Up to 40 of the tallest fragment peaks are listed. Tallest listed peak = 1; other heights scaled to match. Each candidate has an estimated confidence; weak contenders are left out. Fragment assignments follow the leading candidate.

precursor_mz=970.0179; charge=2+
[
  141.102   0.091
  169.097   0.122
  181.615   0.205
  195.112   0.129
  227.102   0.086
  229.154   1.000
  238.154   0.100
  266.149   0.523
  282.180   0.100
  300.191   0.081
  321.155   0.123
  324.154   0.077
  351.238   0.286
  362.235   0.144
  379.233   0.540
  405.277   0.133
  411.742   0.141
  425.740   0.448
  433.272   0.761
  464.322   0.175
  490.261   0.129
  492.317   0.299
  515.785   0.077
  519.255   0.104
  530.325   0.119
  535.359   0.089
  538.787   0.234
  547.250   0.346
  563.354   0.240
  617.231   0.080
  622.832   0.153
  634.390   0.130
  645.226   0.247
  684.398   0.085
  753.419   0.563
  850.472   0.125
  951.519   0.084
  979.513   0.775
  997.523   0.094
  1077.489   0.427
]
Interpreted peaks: internal AP-CO (141.102); internal AP (169.097); internal PP (195.112); internal PE (227.102); y2 (229.154); internal APP (266.149); y3-H2O (282.180); y3 (300.191); internal PEP (324.154); b1 (362.235); internal PPAL (379.233); a2 (405.277); b2 (433.272); internal PPALL (492.317); b3 (530.325); internal PPALLA (563.354); internal PPGS[Phospho]PE (645.226); b5 (684.398); b6-H3PO4 (753.419); b7-H3PO4 (850.472); b8-H3PO4 (979.513); b8 (1077.489)
Best hit: [TMTpro]-GAPPGS[Phospho]PEPPALLAAPL
Reliability: high
Precursor mass error: +1.3 ppm | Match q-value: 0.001 | Protein match: Microtubule cross-linking factor 1 (MTCL1, Q9Y4B5) | Location: 258-274 | Organism: Homo sapiens | Termini: one end was not made by the enzyme | Order not fixed by the main ion series: P4-G5, S6-E8, P9-A14, P16-L17

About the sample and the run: In terms of species, the sample is from Homo sapiens. Sample details: strain: RPE1; material: cells; tmt mix: wild type and Cdh1 mutant, barasertib and untreated. Protein cleavage by trypsin. Acquired on Orbitrap Eclipse with HCD.